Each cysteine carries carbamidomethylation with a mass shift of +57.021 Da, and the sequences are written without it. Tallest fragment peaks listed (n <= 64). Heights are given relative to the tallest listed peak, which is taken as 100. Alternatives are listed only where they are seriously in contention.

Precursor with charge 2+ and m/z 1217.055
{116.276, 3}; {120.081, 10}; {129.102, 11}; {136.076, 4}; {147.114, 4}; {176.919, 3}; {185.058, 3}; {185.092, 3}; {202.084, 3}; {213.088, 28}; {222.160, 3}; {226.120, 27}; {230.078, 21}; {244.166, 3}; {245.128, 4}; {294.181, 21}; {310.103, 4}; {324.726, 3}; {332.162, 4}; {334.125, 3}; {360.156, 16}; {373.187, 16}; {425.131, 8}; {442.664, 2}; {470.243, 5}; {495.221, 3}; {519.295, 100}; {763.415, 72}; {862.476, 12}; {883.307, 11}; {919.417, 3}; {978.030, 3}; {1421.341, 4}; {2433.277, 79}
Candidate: DNPDFYNSGEWM(+15.99)VVPFPQFK, probability 90%
PTMs: oxidation on M12; Molecular formula: C114H153N25O33S; Monoisotopic mass: 2432.0783 Da; Explained intensity: 75%; Bond coverage: 6 of 19; Source protein: ABC transporter substrate-binding protein (HMPREF9195_00521, A0AA87NSU5); Precursor neutral mass: 2432.095 Da
Peaks accounted for: immonium F at 120.081; y(1)-H2O+ at 129.102; immonium Y at 136.076; y(1)+ at 147.114; int. PD-CO at 185.092; a(2)+ at 202.084; int. PD at 213.088; int. PQ at 226.120; b(2)+ at 230.078; int. PF at 245.128; y(2)+ at 294.181; b(3)-NH3+ at 310.103; int. WM(+15.99) at 334.125; int. PDF at 360.156; int. FPQ at 373.187; b(4)-NH3+ at 425.131; int. PFPQ at 470.243; y(4)+ at 519.295; y(6)+ at 763.415; y(7)+ at 862.476

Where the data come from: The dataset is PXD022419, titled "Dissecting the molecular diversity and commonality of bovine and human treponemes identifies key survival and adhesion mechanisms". Sample details: organism: Treponema sp. T19; material: cell pellet. The proteins had been digested by trypsin. MS/MS acquired on Q Exactive.